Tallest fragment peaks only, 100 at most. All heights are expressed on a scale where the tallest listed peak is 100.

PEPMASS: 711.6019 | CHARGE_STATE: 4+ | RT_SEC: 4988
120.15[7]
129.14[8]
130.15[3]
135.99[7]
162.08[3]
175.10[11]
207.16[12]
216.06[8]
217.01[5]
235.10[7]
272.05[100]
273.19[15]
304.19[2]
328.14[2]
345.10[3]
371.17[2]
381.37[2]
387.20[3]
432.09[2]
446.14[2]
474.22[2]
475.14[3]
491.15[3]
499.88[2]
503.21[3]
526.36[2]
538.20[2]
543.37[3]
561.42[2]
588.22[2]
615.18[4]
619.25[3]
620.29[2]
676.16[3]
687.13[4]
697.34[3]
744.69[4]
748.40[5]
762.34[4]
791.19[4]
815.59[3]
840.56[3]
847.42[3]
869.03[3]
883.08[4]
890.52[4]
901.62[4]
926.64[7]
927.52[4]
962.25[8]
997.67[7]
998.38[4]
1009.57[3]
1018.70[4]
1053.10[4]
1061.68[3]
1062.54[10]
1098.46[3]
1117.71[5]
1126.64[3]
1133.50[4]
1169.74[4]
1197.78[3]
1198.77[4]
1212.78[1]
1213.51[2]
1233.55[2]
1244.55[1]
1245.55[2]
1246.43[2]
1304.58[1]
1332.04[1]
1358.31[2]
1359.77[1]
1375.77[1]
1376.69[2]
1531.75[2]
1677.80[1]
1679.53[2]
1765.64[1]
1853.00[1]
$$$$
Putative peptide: FSSQEAASSFGDDRLLIEKFIDDPR (prob. 99%)
Mods: none; Calculated monoisotopic mass: 2842.3774 Da; Error: +0.4 ppm; Intensity explained: 44%; Backbone bonds with an ion: 11 of 24; Protein: Propionyl-CoA carboxylase alpha chain, mitochondrial (pcca.L, A0A1L8HH71); Protein positions: 240-264; Species: Xenopus laevis
Peak assignments:
y1	175.10
a2	207.16
b2	235.10
y2	272.05
b3-H2O	304.19
y3	387.20
b4-H2O	432.09
y5	615.18
y6	762.34
y13²⁺	815.59
b16-H2O²⁺	847.42
y7	890.52
y15²⁺	901.62
y17-H2O²⁺	1009.57
y17²⁺	1018.70
y18-H2O²⁺	1053.10
y21²⁺	1197.78

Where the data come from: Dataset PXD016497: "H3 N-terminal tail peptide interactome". The material is from Xenopus laevis. Sample conditions: material: egg extract; extract: biotinylated H3.3 N-terminal tail peptide pull-down, streptavidin beads. Proteins were cut into peptides with trypsin. MS2 spectra: HCD, acquired on Orbitrap Fusion. Fragment masses are of low resolution, good to about 0.5 m/z.